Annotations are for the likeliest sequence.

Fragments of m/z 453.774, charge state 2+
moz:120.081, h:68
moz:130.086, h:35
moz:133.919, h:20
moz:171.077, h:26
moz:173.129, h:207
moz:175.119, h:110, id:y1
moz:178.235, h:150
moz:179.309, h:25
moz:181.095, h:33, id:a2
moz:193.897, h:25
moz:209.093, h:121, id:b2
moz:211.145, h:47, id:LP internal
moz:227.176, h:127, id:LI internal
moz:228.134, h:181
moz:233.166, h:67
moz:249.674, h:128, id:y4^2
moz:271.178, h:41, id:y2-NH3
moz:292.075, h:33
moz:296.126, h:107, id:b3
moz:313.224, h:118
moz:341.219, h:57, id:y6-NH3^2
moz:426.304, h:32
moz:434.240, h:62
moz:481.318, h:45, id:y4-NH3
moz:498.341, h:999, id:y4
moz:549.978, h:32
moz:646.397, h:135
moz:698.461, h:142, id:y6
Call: [-17.0265]-QPSLPLIR
Probability correct: 0.90
Lower-ranked matches: none found
Formula: C42H71N11O11
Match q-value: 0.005
Species: Trichoplusia ni
Order not shown by the fragments: Q1-P2, P5-I7

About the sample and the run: Species listed for the study: Spodoptera frugiperda and Trichoplusia ni. Experimental condition: strain: High Five; material: cells; extract: tryptic peptides, high pH reversed-phase prefractionated; method: MaxQuant Andromeda peak list, HCD FTMS. Digestion enzyme: trypsin. Fragment m/z values are singly charged equivalents where a charge could be assigned, and as recorded otherwise.